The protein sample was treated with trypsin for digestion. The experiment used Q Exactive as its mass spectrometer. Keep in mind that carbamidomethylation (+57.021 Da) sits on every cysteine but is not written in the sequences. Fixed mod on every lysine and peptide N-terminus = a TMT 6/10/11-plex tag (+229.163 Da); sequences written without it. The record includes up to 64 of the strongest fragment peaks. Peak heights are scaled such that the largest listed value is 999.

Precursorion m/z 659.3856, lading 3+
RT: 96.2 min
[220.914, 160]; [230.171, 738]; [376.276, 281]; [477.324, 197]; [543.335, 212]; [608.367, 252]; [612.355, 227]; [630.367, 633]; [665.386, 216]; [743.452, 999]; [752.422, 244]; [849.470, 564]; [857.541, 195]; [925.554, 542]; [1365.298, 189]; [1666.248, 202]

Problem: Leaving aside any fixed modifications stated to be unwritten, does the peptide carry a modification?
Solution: None.

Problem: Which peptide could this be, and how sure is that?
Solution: LAESLLSIAPSGMTK
Probability correct: 0.99

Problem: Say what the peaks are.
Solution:
743.452	b5
230.171	tag ion
630.367	b4
849.470	y6
925.554	b7-H2O
376.276	y1
608.367	y3
752.422	y5
612.355	b4-H2O
665.386	y4
543.335	b3
477.324	y2

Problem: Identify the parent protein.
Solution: 4-aminobutyrate aminotransferase, mitochondrial isoform X1 (abat, A0AC58IH31), residues 143 to 157.

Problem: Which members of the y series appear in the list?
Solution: y1, y2, y3, y4, y5 and y6.